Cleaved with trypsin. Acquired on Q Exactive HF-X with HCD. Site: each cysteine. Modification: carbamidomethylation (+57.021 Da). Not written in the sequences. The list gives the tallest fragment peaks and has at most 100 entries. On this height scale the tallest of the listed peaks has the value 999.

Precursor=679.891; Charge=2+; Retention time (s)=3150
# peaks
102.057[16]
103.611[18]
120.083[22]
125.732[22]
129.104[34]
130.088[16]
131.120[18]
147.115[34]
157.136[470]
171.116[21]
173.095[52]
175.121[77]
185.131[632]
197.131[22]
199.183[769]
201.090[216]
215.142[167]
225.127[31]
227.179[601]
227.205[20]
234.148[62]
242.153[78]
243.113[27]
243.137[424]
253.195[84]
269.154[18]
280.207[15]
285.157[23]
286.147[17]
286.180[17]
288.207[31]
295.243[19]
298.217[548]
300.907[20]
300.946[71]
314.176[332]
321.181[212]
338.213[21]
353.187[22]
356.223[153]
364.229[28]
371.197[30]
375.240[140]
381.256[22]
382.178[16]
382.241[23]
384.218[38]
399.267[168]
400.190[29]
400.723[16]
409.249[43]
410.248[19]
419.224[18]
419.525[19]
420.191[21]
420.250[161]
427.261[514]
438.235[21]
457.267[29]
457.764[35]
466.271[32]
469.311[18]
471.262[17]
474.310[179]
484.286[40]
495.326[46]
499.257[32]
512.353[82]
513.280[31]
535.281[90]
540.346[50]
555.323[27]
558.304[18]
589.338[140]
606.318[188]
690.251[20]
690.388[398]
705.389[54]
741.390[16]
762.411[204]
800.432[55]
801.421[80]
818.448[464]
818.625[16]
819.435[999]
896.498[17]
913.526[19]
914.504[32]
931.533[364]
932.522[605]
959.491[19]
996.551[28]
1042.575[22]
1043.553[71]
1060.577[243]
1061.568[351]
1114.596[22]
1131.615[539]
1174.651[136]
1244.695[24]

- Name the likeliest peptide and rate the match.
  {"AILELGGVADVSSK": 0.99}

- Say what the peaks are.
  y1 at 147.115, y2 at 234.148, y3 at 321.181, y4 at 420.250, y5 at 535.281, y6 at 606.318, y7 at 705.389, y8 at 762.411, y9 at 819.435, y10 at 932.522, y11 at 1061.568, y12 at 1174.651, b2 at 185.131, b3 at 298.217, b4 at 427.261, b5 at 540.346, y1-H2O at 129.104, y1-NH3 at 130.088, y9-H2O at 801.421, y10-H2O at 914.504, y11-H2O at 1043.553, b3-H2O at 280.207, b4-H2O at 409.249, a2 at 157.136, a4 at 399.267, a5 at 512.353, internal LG at 171.116, internal LE-CO at 215.142, internal LE-H2O at 225.127, internal LE at 243.137, internal ILE-H2O at 338.213, internal ILE at 356.223, internal ILEL at 469.311, Imm-E at 102.057
Likely interfering peptide: LLAELQTDVSLR, charge 2, m/z 679.40; its peaks: y1 at 175.121, b2 at 227.179, y2 at 288.207, y3 at 375.240, y4 at 474.310, y5 at 589.338, y6 at 690.388, y7 at 818.448, y8 at 931.533, y9 at 1060.577, y10 at 1131.615, y11 at 1244.695